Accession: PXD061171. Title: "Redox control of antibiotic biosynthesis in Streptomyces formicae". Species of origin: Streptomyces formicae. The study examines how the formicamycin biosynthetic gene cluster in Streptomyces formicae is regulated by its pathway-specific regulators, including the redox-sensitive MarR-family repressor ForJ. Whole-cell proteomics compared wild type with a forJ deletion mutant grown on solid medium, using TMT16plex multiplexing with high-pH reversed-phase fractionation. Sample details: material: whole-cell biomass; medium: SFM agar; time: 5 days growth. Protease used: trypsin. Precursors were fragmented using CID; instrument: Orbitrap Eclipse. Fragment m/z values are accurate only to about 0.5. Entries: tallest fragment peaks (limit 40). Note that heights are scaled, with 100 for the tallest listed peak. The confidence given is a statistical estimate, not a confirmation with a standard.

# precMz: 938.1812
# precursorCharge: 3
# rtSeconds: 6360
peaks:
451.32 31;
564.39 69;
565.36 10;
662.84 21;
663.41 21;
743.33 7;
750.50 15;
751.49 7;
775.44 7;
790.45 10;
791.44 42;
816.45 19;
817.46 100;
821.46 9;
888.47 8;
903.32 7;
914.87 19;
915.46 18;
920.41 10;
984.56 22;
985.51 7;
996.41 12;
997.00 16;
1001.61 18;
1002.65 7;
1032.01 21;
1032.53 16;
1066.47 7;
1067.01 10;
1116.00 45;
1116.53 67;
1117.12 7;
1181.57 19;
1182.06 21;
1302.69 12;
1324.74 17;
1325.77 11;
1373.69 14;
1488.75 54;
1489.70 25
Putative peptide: (tmtpro)-EVLELIDGEADPGWYASVLK(tmtpro)
P(correct): 99%
Close rivals: none close
Modifications: a TMTpro tag on the N-terminus and a TMTpro tag on K20
Monoisotopic mass: 2811.5192 Da
Precursor mass error: +0.9 ppm
Explained intensity: 67%
Bonds covered: 13 of 19
Source protein: ATP/GTP-binding protein (KY5_4625, A0A291QDW4)
Matched peaks:
- y1, 451.32
- y2, 564.39
- y2 isotope, 565.36
- y9^2, 662.84
- y3, 663.41
- y4, 750.50
- y4 isotope, 751.49
- b4, 775.44
- y5, 821.46
- b5, 888.47
- b14^2, 914.87
- y6, 984.56
- y6 isotope, 985.51
- b15^2, 996.41
- b6, 1001.61
- b6 isotope, 1002.65
- b16^2, 1032.01
- b17-H2O^2, 1066.47
- b18-H2O^2, 1116.00
- b7, 1116.53
- b19^2, 1182.06
- b9, 1302.69
- y9, 1324.74
- y9 isotope, 1325.77
- b10, 1373.69
- b11, 1488.75
- b11 isotope, 1489.70